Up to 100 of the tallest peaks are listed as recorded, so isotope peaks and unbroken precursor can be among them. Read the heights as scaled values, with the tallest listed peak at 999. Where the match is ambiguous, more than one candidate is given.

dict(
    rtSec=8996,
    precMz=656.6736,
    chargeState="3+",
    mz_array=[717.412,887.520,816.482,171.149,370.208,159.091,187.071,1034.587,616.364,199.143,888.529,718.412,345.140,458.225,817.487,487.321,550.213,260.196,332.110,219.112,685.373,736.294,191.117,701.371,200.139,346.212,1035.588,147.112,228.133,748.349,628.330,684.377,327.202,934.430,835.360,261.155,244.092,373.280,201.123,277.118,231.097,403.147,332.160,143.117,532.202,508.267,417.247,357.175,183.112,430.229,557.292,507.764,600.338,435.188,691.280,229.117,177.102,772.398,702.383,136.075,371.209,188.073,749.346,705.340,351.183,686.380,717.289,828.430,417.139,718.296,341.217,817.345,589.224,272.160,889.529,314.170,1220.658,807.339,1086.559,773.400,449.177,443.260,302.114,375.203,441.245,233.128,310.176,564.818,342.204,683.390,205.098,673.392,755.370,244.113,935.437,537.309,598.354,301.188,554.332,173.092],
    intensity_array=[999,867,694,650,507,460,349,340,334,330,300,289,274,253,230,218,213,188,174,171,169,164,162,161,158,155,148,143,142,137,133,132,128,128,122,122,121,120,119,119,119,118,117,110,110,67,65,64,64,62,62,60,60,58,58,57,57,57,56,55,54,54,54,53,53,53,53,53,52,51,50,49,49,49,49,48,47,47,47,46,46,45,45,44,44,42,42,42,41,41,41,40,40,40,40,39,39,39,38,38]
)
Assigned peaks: 147.112 y1 +K; 260.196 y2 +L; 373.280 y3 +L; 487.321 y4 +N; 616.364 y5 +E; 717.412 y6 +T; 816.482 y7 +V; 887.520 y8 +A; 1034.587 y9 +F; 1220.658 y10 +W; 199.143 b2 +VV; 346.212 b3 +F; 417.247 b4 +A; 748.349 b7 +TDD; 934.430 b8 +W; 598.354 y5-18; 171.149 a2; 173.092 AT internal; 183.112 VT-18 internal; 191.117 FA-28 internal; 200.139 NL-28 internal; 201.123 VT internal; 219.112 FA internal; 228.133 NL internal; 231.097 TE internal; 244.092 EN internal; 272.160 AVT internal; 302.114 DW internal; 332.110 TDD internal; 341.217 NLL internal; 345.140 TEN internal; 357.175 ENL internal; 403.147 ATDD internal; 417.139 DDW internal; 435.188 FATD internal; 449.177 DWF internal; 458.225 TENL internal; 159.091 imm. W; 718.412 y6 isotope; 749.346 b7 isotope; 817.487 y7 isotope; 888.529 y8 isotope; 889.529 y8 2nd isotope; 935.437 b8 isotope; 1035.588 y9 isotope
Sequences that fit:
1. VVFATDDWFAVTENLLK 99%
Molecular formula: C93H138N20O27
Theoretical neutral mass: 1967.0040 Da
Precursor mass error: -2.6 ppm
Precursor neutral mass: 1966.999 Da

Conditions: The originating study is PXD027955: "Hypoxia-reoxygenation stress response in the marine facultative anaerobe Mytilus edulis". Material from Mytilus edulis was analysed. Conditions of this sample: material: digestive gland mitochondria; extract: phosphoprotein enrichment; treatment: normoxic control. For digestion, trypsin was used. Acquisition was done on Q Exactive.